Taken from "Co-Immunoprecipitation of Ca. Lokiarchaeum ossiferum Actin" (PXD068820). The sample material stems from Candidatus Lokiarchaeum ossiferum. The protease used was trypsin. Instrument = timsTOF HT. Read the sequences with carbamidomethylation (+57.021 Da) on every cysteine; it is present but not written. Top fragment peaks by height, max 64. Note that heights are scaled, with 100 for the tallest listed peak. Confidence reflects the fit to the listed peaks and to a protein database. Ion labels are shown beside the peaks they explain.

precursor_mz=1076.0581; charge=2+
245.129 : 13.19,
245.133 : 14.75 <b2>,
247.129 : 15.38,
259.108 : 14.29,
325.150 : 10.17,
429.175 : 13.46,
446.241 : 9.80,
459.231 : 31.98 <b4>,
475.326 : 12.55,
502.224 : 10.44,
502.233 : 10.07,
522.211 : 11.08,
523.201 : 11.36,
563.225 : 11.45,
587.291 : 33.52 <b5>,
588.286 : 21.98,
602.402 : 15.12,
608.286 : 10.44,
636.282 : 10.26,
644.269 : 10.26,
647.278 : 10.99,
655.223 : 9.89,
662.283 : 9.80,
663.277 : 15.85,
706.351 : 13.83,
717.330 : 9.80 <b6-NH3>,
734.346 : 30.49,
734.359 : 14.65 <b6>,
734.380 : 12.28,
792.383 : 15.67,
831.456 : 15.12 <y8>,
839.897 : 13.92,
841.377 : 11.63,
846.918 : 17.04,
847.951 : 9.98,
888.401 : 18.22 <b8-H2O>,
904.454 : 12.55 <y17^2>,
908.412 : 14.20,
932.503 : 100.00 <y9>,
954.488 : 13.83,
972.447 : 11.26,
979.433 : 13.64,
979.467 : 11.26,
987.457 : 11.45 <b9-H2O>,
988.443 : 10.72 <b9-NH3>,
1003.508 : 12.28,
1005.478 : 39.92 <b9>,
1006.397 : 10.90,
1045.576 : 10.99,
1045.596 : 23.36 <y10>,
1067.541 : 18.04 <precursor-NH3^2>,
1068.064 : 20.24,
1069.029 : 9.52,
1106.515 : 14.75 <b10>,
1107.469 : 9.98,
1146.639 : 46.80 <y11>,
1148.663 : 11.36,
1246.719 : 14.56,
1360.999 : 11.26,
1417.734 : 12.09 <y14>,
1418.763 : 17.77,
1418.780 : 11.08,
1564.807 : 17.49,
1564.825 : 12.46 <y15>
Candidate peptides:
1. MLVDQFGDVTITNDGATILK - fairly confident
Calculated monoisotopic mass: 2150.0929 Da; Precursor error: +4.1 ppm; Bonds covered: 9 of 19; Organism: Candidatus Lokiarchaeum; Order taken from the database: M1-L2, G7-V9, N13-K20